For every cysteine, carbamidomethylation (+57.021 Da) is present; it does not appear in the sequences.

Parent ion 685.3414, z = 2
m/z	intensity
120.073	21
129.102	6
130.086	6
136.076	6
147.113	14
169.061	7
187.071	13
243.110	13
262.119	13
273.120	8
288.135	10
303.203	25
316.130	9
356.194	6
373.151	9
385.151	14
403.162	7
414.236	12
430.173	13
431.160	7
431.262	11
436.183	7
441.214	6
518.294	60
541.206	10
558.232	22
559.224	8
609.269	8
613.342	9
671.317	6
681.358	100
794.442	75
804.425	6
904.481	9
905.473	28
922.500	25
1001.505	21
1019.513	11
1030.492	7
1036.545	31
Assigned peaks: 147.113: y1 | 303.203: y3 | 431.262: y4 | 518.294: y5 | 681.358: y6 | 794.442: y7 | 922.500: y8 | 1036.545: y9 | 187.071: b2 | 129.102: y1-H2O | 130.086: y1-NH3 | 414.236: y4-NH3 | 905.473: y8-NH3 | 1019.513: y9-NH3 | 169.061: b2-H2O | 316.130: b3-H2O | 430.173: b4-H2O | 431.160: b4-NH3 | 558.232: b5-H2O | 671.317: b6-H2O | 243.110: int NQ | 262.119: int FN | 273.120: int SQG | 356.194: int NQL | 436.183: int YSQG | 136.076: imm(Y)
ID: EGFNQLYSQGVK (confidence 0.99)
Modified residues: none; Chemical formula: C61H92N16O20; Theoretical neutral mass: 1368.6674 Da; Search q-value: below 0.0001; Protein match: Uncharacterized protein (g.15525, A0A1B6F860); Neutral mass: 1368.668 Da; Order not shown by the fragments: E1-G2, G10-V11

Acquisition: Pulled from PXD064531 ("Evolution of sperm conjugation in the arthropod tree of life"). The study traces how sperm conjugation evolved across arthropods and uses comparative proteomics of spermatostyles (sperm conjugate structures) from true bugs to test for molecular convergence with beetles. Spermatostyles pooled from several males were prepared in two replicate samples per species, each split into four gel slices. Conditions of this sample: organism: Cuerna striata; material: spermatostyles (pooled from several males); extract: SDS-PAGE gel slice, in-gel tryptic digest; fraction: gel slice 2. The sample was digested using trypsin. Instrument for these spectra: Orbitrap Fusion Lumos.